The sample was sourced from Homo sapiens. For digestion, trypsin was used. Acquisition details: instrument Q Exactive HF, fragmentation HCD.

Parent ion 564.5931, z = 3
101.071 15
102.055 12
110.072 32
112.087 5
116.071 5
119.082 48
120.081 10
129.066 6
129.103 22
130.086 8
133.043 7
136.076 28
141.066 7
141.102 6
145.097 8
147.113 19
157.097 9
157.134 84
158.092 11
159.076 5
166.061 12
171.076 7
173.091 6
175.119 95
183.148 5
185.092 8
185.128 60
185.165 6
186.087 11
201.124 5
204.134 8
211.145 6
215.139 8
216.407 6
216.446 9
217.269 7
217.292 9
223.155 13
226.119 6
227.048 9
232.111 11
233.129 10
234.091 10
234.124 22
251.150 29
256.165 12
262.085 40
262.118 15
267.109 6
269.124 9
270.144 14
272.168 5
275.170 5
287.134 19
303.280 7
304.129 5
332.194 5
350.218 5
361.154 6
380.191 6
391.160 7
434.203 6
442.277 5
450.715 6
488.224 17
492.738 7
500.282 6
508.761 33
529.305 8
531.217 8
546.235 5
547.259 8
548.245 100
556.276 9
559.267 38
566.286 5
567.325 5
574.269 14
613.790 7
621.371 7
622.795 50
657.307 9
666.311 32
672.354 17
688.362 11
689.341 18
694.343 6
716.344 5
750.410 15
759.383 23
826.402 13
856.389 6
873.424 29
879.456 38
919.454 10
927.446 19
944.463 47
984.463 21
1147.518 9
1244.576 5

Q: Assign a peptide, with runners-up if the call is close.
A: TC(+57.02)VSPYGTHC(+57.02)SGPLR [99%]

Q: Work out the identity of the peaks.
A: {"110.072": "imm H", "112.087": "imm R-NH3", "133.043": "imm C(cam)", "136.076": "imm Y", "158.092": "y1-NH3", "175.119": "y1", "234.091": "a2", "262.085": "b2", "361.154": "b3", "442.277": "y4", "492.738": "y9²⁺", "529.305": "y5", "574.269": "y10²⁺", "613.790": "y11-H2O²⁺", "622.795": "y11²⁺", "657.307": "y12-H2O²⁺", "666.311": "y12²⁺", "689.341": "y6", "826.402": "y7", "927.446": "y8", "984.463": "y9", "1244.576": "y11"}
Probable co-eluting peptide: LHEEGIIYR (2+), giving b2 251.150, b3 380.191, y5 621.371, y6 750.410, y7 879.456